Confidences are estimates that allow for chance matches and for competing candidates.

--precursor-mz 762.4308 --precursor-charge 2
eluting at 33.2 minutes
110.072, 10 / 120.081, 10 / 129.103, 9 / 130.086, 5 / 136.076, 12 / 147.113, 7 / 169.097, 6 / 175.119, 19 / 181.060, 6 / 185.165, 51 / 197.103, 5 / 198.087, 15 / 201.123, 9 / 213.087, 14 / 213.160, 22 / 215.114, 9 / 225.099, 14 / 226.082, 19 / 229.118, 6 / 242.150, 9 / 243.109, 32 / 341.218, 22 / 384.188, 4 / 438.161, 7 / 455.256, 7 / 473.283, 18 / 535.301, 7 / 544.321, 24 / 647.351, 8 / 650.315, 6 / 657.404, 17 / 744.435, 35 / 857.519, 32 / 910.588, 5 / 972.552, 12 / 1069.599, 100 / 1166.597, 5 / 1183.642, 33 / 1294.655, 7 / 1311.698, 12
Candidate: VIQNPDLSLAGGAIR (secure)
PTMs: none | Chemical formula: C66H114N20O21 | Error: +0.2 ppm | Backbone bonds with an ion: 10 of 14 | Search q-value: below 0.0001 | Stretches of unproven order: V1-I2, G11-I14
Peak identities:
110.072, 10 unassigned / 120.081, 10 unassigned / 129.103, 9 unassigned / 130.086, 5 unassigned / 136.076, 12 unassigned / 147.113, 7 unassigned / 169.097, 6 unassigned / 175.119, 19 y1+ / 181.060, 6 unassigned / 185.165, 51 a2+ / 197.103, 5 unassigned / 198.087, 15 unassigned / 201.123, 9 internal-LS / 213.087, 14 internal-PD / 213.160, 22 b2+ / 215.114, 9 internal-QN-CO / 225.099, 14 unassigned / 226.082, 19 unassigned / 229.118, 6 internal-DL / 242.150, 9 internal-IQ / 243.109, 32 internal-QN / 341.218, 22 b3+ / 384.188, 4 unassigned / 438.161, 7 unassigned / 455.256, 7 b4+ / 473.283, 18 y5+ / 535.301, 7 y11++ / 544.321, 24 y6+ / 647.351, 8 y13-H2O++ / 650.315, 6 b6-NH3+ / 657.404, 17 y7+ / 744.435, 35 y8+ / 857.519, 32 y9+ / 910.588, 5 unassigned / 972.552, 12 y10+ / 1069.599, 100 y11+ / 1166.597, 5 unassigned / 1183.642, 33 y12+ / 1294.655, 7 unassigned / 1311.698, 12 y13+

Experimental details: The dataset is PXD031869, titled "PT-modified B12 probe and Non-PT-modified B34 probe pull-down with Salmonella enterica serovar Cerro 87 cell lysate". The biological material was derived from Salmonella enterica subsp. enterica serovar Cerro. Recorded for this sample: strain: Cerro 87; material: cell lysate pull-down; medium: LB; treatment: PT-modified DNA probe B12 pull-down. The digesting enzyme was trypsin. The instrument used was Q Exactive.